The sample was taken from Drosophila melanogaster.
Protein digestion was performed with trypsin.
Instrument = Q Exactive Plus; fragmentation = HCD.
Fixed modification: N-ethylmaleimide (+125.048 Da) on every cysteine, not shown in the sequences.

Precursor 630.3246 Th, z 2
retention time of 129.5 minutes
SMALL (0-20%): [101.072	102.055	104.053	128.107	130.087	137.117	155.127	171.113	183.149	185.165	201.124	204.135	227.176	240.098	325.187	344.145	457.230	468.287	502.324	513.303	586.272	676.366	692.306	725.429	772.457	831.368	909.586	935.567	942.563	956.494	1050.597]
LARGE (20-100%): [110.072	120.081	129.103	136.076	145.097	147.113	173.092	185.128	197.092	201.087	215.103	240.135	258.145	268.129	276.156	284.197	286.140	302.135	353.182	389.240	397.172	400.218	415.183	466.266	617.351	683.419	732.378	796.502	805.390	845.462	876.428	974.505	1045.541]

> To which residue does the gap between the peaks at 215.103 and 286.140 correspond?
The interval measures 71.037 and matches alanine (A), residue mass 71.037.

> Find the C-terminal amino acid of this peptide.
K = lysine.

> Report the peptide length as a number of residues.
11 amino acid residues.

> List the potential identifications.
[Acetyl]-ATAEIDDLIEK 99%

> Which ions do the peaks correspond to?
[(268.129, "b3-H2O"), (845.462, "y7"), (974.505, "y8"), (197.092, "b2-H2O"), (732.378, "y6"), (286.140, "b3"), (215.103, "b2"), (173.092, "internal-TA"), (415.183, "b4"), (147.113, "y1"), (302.135, "internal-TAE"), (145.097, "internal-TA-CO"), (276.156, "y2"), (129.103, "y1-H2O"), (201.087, "internal-AE"), (1045.541, "y9"), (258.145, "a3"), (397.172, "b4-H2O"), (389.240, "y3"), (617.351, "y5"), (102.055, "immonium E"), (130.087, "y1-NH3"), (344.145, "internal-IDD"), (502.324, "y4"), (956.494, "y8-H2O"), (457.230, "internal-IDDL"), (227.176, "internal-LI")]

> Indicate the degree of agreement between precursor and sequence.
The computed m/z is 630.3219; the error is therefore +4.3 ppm.